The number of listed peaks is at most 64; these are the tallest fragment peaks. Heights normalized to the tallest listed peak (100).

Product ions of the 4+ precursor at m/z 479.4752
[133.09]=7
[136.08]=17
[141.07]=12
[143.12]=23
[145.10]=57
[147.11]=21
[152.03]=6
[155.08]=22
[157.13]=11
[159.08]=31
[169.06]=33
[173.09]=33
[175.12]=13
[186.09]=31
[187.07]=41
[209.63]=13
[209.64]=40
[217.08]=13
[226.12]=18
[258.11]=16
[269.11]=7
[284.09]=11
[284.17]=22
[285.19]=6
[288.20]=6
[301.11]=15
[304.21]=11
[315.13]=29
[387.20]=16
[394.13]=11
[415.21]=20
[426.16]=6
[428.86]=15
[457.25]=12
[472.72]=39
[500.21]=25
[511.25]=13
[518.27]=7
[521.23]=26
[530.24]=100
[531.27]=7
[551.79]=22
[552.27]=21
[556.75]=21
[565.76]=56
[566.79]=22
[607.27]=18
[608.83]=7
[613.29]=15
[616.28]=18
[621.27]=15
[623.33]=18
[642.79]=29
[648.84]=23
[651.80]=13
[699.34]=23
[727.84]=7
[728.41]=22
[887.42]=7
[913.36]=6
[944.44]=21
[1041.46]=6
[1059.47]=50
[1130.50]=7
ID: GQDAAGIATAN[+0.9840]GSTFHMHK
Posterior probability: 0.99
Mods: deamidation on N11; Monoisotopic mass: 1913.8690 Da; Precursor mass error: +1.4 ppm; Intensity explained: 68%; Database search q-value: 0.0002; Neutral mass: 1913.872 Da; Order not shown by the fragments: G1-Q2, A4-G6, S13-T14
Annotation: int(AT-CO) (145.10) | y1 (147.11) | int(AT-H2O) (155.08) | int(DA-CO) (159.08) | b2-NH3 (169.06) | int(AT) (173.09) | b2 (186.09) | int(DA) (187.07) | int(DAA) (258.11) | int(HM) (269.11) | b3-NH3 (284.09) | y2 (284.17) | b3 (301.11) | int(QDA) (315.13) | y3 (415.21) | b5-NH3 (426.16) | y8²⁺ (472.72) | b6 (500.21) | y9-H2O²⁺ (521.23) | y9²⁺ (530.24) | y4 (552.27) | y10-H2O²⁺ (556.75) | y10²⁺ (565.76) | y11-H2O²⁺ (607.27) | b7 (613.29) | y11²⁺ (616.28) | y12-H2O²⁺ (642.79) | y12²⁺ (651.80) | y5 (699.34) | y14-H2O²⁺ (727.84) | y7 (887.42) | y8 (944.44) | y9-H2O (1041.46) | y9 (1059.47) | y10 (1130.50)

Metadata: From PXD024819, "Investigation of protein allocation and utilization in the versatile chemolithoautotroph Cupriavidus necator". Source species: Cupriavidus necator H16. The study asks how the chemolithoautotroph Cupriavidus necator H16 allocates its proteome across growth conditions. Cells were grown in chemostats limited by fructose, formate, succinate or ammonium, with the dilution (growth) rate raised stepwise from 0.05 to 0.25 per hour. Steady-state proteomes were quantified label-free and used to constrain a resource balance analysis model. Sample details: strain: H16 (DSM 428); genome: GCA_000009285.2; material: whole cells; setting: chemostat steady state; medium: minimal medium, ammonium limitation (fructose carbon source); dilution rate: 0.25 per hour. The protease here was trypsin. Spectra were acquired by HCD fragmentation; the instrument was Q Exactive HF.